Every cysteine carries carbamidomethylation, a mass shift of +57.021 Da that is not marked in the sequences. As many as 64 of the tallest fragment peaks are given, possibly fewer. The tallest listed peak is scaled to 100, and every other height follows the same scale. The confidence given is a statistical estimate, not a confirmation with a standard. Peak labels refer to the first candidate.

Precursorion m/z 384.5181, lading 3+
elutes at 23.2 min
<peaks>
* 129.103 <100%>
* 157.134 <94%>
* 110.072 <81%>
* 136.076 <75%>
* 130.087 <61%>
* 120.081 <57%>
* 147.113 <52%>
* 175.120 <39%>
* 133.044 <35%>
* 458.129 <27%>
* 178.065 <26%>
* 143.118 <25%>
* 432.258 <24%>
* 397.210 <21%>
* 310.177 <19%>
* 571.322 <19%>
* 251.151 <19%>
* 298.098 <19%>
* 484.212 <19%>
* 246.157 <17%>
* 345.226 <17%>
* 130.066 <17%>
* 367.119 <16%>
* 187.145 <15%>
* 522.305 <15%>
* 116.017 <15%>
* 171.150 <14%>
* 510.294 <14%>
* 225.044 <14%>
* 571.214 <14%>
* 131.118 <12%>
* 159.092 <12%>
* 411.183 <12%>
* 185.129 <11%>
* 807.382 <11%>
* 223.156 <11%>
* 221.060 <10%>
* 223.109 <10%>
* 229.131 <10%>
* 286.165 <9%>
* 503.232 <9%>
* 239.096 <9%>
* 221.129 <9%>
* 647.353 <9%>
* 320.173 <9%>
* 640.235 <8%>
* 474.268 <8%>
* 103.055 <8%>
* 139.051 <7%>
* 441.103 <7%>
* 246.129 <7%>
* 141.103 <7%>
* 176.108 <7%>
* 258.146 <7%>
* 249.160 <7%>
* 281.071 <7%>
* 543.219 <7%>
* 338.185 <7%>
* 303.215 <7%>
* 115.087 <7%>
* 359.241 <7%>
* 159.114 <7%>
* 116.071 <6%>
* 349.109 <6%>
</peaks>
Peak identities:
- 110.072: Imm-H
- 129.103: y1-H2O
- 130.087: y1-NH3
- 133.044: Imm-C(cam)
- 136.076: Imm-Y
- 147.113: y1
- 157.134: a2
- 185.129: b2
- 310.177: y2
- 320.173: internal HLS-H2O
- 338.185: internal HLS
- 397.210: y3
- 411.183: internal CHL
- 458.129: internal CCH
- 484.212: y7^2
- 510.294: y4
- 571.214: internal LCCH
- 647.353: y5
- 807.382: y6
Rank 1: ALCCHLSYK [99%]
Mods: only the fixed ones; Theoretical neutral mass: 1150.5263 Da; Precursor error: +5.3 ppm; Explained intensity: 53%; Bond coverage: 7 of 8; Species: Equus caballus; Precursor neutral mass: 1150.532 Da; Order taken from the database: A1-L2

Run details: Source species: Equus caballus. The sample: material: synovial fluid; extract: native (no depletion). The peptides result from digestion with trypsin. The instrument used was Q Exactive.